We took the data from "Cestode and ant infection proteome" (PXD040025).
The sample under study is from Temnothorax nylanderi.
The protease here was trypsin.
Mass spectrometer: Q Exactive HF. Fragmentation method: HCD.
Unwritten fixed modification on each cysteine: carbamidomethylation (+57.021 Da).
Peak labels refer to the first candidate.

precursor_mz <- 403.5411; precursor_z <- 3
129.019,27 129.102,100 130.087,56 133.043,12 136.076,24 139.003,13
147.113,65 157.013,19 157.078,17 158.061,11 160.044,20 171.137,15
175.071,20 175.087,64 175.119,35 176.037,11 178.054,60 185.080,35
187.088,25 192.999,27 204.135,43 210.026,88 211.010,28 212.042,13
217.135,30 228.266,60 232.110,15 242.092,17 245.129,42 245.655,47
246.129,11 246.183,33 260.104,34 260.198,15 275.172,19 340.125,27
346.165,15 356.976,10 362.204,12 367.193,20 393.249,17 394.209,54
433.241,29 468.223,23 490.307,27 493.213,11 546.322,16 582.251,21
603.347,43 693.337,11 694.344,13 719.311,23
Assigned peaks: 147.113 (y1), 246.183 (y2), 393.249 (y3), 490.307 (y4), 245.655 (y4++), 340.125 (b3), 582.251 (b5), 719.311 (b6), 129.102 (y1-H2O), 130.087 (y1-NH3), 175.071 (a2)
Likeliest peptide: DSHLEHPFVK (prob. 0.99)
Modified residues: none | Explained intensity: 29% | Cleavages seen: 6 of 9 | Order not shown by the fragments: D1-H3, L4-E5